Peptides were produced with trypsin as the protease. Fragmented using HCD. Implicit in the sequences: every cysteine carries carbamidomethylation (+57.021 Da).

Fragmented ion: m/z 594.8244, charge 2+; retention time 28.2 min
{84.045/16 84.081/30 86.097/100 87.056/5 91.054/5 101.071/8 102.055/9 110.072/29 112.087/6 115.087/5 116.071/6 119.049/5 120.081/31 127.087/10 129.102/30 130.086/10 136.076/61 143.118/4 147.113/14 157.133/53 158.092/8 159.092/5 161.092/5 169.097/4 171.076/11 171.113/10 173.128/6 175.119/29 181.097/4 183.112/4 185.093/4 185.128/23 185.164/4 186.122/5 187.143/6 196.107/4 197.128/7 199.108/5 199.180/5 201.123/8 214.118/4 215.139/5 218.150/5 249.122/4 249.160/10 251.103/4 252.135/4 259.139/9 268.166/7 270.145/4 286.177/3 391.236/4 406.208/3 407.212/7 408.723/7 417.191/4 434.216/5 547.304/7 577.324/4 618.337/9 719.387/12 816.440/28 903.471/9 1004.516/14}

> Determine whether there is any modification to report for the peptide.
No modification to report.

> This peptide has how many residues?
It has 11 residues.

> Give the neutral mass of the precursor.
By the relation M = (m/z − 1.00728) × 2, M is 1187.634 Da.

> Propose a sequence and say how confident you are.
1. AITSPTAICVR (confidence 99%)

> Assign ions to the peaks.
86.097 imm L/I, 157.133 a2, 175.119 y1, 816.440 y7, 185.128 b2, 1004.516 y9, 719.387 y6, 171.113 PT-CO internal, 903.471 y8, 618.337 y5, 158.092 y1-NH3, 197.128 IT-H2O internal, 268.166 b3-H2O, 408.723 y7^2+, 547.304 y4, 187.143 IT-CO internal, 112.087 imm R-NH3, 215.139 IT internal, 199.108 PT internal, 434.216 y3, 270.145 PTA internal, 252.135 PTA-H2O internal, 181.097 PT-H2O internal, 185.093 SP internal, 417.191 y3-NH3, 286.177 b3

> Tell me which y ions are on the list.
y1, y3, y4, y5, y6, y7, y8 and y9.